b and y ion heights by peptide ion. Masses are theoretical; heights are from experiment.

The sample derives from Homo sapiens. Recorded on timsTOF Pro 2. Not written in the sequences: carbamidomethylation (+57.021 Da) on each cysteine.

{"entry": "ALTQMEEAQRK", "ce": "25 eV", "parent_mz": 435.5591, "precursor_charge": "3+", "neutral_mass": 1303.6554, "data": [[316.180, 74, "y5 2+"], [431.272, 34, "y3"], [446.221, 64, "y7 2+"], [502.310, 41, "y4"], [510.251, 52, "y8 2+"], [560.774, 100, "y9 2+"], [617.316, 47, "y10 2+"], [631.352, 39, "y5"], [760.395, 56, "y6"], [891.435, 44, "y7"]]}

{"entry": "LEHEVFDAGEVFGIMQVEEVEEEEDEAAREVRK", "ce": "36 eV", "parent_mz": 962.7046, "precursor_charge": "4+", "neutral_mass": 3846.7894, "data": [[380.193, 42, "b3"], [499.733, 66, "b9 2+"], [564.254, 49, "b10 2+"], [608.304, 42, "b5"], [613.788, 93, "b11 2+"], [666.331, 61, "y11 2+"], [687.322, 100, "b12 2+"], [715.833, 69, "b13 2+"], [730.852, 42, "y12 2+"], [772.375, 58, "b14 2+"], [837.895, 81, "b15 2+"], [844.908, 71, "y14 2+"], [870.399, 56, "b7"], [901.925, 48, "b16 2+"], [909.429, 62, "y15 2+"], [941.436, 30, "b8"], [951.459, 42, "b17 2+"], [973.951, 65, "y16 2+"], [998.458, 22, "b9"], [1015.980, 54, "b18 2+"], [1023.485, 44, "y17 2+"], [1087.514, 68, "y18 2+"], [1127.500, 44, "b10"], [1153.034, 57, "y19 2+"], [1209.576, 57, "y20 2+"], [1226.569, 62, "b11"], [1238.087, 70, "y21 2+"], [1311.621, 27, "y22 2+"], [1361.155, 61, "y23 2+"], [1373.637, 13, "b12"], [1430.659, 28, "b13"]]}

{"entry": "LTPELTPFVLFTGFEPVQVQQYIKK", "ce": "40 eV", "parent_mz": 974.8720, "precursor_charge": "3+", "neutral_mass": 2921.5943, "data": [[215.139, 55, "b2"], [441.234, 71, "b4"], [554.318, 82, "b5"], [615.864, 68, "y10 2+"], [655.366, 57, "b6"], [680.385, 100, "y11 2+"], [906.488, 100, "y15 2+"], [963.030, 56, "y16 2+"], [1034.599, 32, "y8"], [1086.099, 53, "y18 2+"], [1133.668, 68, "y9"], [1134.625, 73, "y19 2+"], [1185.149, 57, "y20 2+"], [1230.720, 55, "y10"], [1354.739, 61, "y23 2+"], [1359.756, 33, "b12"], [1359.763, 19, "y11"]]}

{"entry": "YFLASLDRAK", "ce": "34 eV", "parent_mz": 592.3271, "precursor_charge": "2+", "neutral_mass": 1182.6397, "data": [[311.139, 92, "b2"], [424.223, 79, "b3"], [489.278, 29, "y4"], [495.260, 52, "b4"], [582.292, 17, "b5"], [602.362, 77, "y5"], [689.394, 90, "y6"], [760.431, 100, "y7"], [873.515, 71, "y8"], [966.504, 40, "b8"], [1020.584, 33, "y9"], [1037.542, 28, "b9"]]}

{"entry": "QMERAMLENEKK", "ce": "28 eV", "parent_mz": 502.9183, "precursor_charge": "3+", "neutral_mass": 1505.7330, "data": [[275.208, 70, "y2"], [380.714, 81, "y6 2+"], [404.250, 37, "y3"], [446.234, 96, "y7 2+"], [518.293, 42, "y4"], [624.324, 44, "y10 2+"], [647.336, 58, "y5"], [689.844, 100, "y11 2+"], [747.328, 50, "b6"], [760.420, 93, "y6"], [891.460, 74, "y7"], [962.498, 44, "y8"]]}

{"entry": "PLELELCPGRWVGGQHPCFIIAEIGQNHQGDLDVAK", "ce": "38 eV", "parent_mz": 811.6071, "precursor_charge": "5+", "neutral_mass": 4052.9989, "data": [[218.150, 65, "y2"], [317.218, 50, "y3"], [340.187, 41, "b3"], [453.271, 38, "b4"], [545.329, 44, "y5"], [582.313, 37, "b5"], [583.305, 42, "b10 2+"], [612.802, 100, "y11 2+"], [641.313, 40, "y12 2+"], [695.397, 31, "b6"], [697.855, 74, "y13 2+"], [717.378, 20, "y7"], [762.376, 62, "y14 2+"], [797.895, 59, "y15 2+"], [845.436, 30, "y8"], [846.930, 29, "b15 2+"], [854.437, 47, "y16 2+"], [855.428, 41, "b7"], [910.979, 48, "y17 2+"], [915.459, 58, "b16 2+"], [982.495, 48, "y9"], [984.513, 47, "y18 2+"], [1044.001, 24, "b18 2+"], [1064.528, 29, "y19 2+"], [1096.538, 33, "y10"], [1113.055, 44, "y20 2+"], [1174.077, 33, "b20 2+"], [1281.618, 26, "y12"], [1330.659, 40, "b23 2+"], [1692.853, 25, "b15"]]}

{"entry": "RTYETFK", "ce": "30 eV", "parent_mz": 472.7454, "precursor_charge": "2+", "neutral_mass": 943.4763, "data": [[294.181, 60, "y2"], [395.229, 59, "y3"], [550.262, 100, "b4"], [651.310, 68, "b5"], [798.378, 31, "b6"]]}

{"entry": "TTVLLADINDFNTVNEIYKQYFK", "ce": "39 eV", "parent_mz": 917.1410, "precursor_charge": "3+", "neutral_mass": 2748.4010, "data": [[302.171, 58, "b3"], [415.255, 100, "b4"], [528.339, 80, "b5"], [599.376, 24, "b6"], [713.398, 42, "y5"], [714.403, 41, "b7"], [827.487, 43, "b8"], [904.946, 58, "y14 2+"], [941.530, 62, "b9"], [961.968, 59, "y15 2+"], [1018.510, 31, "y16 2+"], [1076.023, 27, "y17 2+"], [1111.542, 52, "y18 2+"], [1168.084, 66, "y19 2+"], [1224.626, 42, "y20 2+"], [1232.631, 20, "y9"]]}

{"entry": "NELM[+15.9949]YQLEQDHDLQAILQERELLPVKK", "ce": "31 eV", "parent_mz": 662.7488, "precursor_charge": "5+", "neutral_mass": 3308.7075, "data": [[275.208, 7, "y2"], [357.177, 37, "b3"], [374.276, 77, "y3"], [471.329, 59, "y4"], [491.824, 70, "y8 2+"], [504.212, 85, "b4"], [556.345, 72, "y9 2+"], [584.413, 68, "y5"], [620.375, 66, "y10 2+"], [667.276, 38, "b5"], [676.917, 89, "y11 2+"], [697.497, 57, "y6"], [733.459, 100, "y12 2+"], [768.977, 85, "y13 2+"], [795.334, 47, "b6"], [823.362, 50, "b13 2+"], [826.540, 47, "y7"], [833.007, 51, "y14 2+"], [887.391, 91, "b14 2+"], [908.418, 55, "b7"], [979.452, 42, "b16 2+"], [1037.461, 46, "b8"], [1201.656, 13, "y20 2+"]]}

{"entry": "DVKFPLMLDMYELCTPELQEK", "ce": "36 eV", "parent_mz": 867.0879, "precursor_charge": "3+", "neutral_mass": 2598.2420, "data": [[276.155, 11, "y2"], [343.198, 23, "b3"], [350.705, 22, "b6 2+"], [372.200, 20, "y6 2+"], [404.214, 22, "y3"], [422.724, 18, "y7 2+"], [472.767, 16, "b8 2+"], [490.266, 12, "b4"], [502.740, 26, "y8 2+"], [517.298, 7, "y4"], [530.281, 25, "b9 2+"], [559.282, 17, "y9 2+"], [587.319, 18, "b5"], [595.801, 24, "b10 2+"], [623.803, 16, "y10 2+"], [646.341, 9, "y5"], [677.333, 3, "b11 2+"], [700.403, 14, "b6"], [705.334, 4, "y11 2+"], [741.854, 42, "b12 2+"], [743.393, 100, "y6"], [770.855, 11, "y12 2+"], [798.396, 17, "b13 2+"], [828.368, 12, "y13 2+"], [831.443, 25, "b7"], [844.441, 49, "y7"], [878.411, 19, "b14 2+"], [928.935, 19, "b15 2+"], [944.527, 24, "b8"], [950.430, 17, "y15 2+"], [1004.472, 61, "y8"], [1041.983, 11, "b17 2+"], [1055.499, 9, "y17 2+"], [1059.554, 18, "b9"], [1098.525, 3, "b18 2+"], [1117.556, 33, "y9"], [1129.033, 13, "y18 2+"], [1162.554, 17, "b19 2+"], [1190.595, 15, "b10"], [1193.081, 9, "y19 2+"], [1227.075, 13, "b20 2+"], [1246.598, 20, "y10"], [1353.658, 16, "b11"], [1409.662, 21, "y11"], [1482.701, 11, "b12"], [1595.785, 9, "b13"], [1655.729, 10, "y13"]]}